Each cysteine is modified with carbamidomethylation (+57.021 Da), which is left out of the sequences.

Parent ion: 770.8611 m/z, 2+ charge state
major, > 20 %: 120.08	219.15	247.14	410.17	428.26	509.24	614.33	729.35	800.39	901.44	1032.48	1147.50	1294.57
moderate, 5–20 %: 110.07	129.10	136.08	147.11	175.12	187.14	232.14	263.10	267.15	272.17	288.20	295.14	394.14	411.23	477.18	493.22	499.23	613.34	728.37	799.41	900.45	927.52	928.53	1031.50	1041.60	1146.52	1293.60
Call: VFFDMTADGQ(deam)PVGR
Estimated probability: 0.95
Alternatives: none
PTMs: deamidation on Q10
Chemical formula: C68H101N17O22S
Calculated monoisotopic mass: 1539.7028 Da
Precursor mass error: +3.2 ppm
Species: Psylliodes chrysocephalus
Neutral mass: 1539.708 Da
Peak labels:
120.08: imm(F)
175.12: y1
219.15: a2
232.14: y2
247.14: b2
263.10: int FD
267.15: int FF-CO
295.14: int FF
394.14: int FDM
410.17: int FFD
411.23: y4-NH3
428.26: y4
509.24: b4
614.33: y6
729.35: y7
800.39: y8
901.44: y9
1032.48: y10
1147.50: y11
1294.57: y12

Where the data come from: The sample analysed here came from Psylliodes chrysocephalus. The digest was prepared with trypsin. Fragmentation: HCD; instrument: Q Exactive.